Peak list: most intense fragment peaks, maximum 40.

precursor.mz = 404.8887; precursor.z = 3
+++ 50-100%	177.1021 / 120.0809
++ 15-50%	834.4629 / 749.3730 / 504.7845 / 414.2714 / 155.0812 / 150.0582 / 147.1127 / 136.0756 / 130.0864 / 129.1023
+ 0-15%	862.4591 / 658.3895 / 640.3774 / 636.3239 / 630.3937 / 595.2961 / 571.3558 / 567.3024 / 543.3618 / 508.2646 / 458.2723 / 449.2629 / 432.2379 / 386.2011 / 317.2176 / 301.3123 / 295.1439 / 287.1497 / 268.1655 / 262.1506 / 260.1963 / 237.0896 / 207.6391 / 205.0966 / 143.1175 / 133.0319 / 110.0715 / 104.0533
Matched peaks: 147.1127 y1 +K; 260.1963 y2 +I; 317.2176 y3 +G; 414.2714 y4 +P; 207.6391 y4²⁺; 504.7845 y8²⁺; 205.0966 b2 +GF; 508.2646 b4 +FR; 636.3239 b5 +Q; 129.1023 y1-H2O; 130.0864 y1-NH3; 177.1021 a2; 155.0812 int PG; 268.1655 int PGI; 295.1439 int FF; 432.2379 int FRQ; 595.2961 int FRQY; 120.0809 immonium F; 136.0756 immonium Y
Candidate: GFFRQYPGIK
Reliability: 0.99
Formula: C59H85N15O13 | Explained intensity: 67% | Bond coverage: 7 of 9 | Species: Mus musculus | Observed mass: 1211.644 Da

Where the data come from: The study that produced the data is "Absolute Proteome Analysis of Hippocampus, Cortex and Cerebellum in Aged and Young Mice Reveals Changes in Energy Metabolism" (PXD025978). The specimen is from Mus musculus. Sample conditions: strain: C57BL/10J; extract: SDS lysate, MED FASP LysC and trypsin digest. Protease for the digest: trypsin. Instrument: Q Exactive HF (fragmentation by HCD).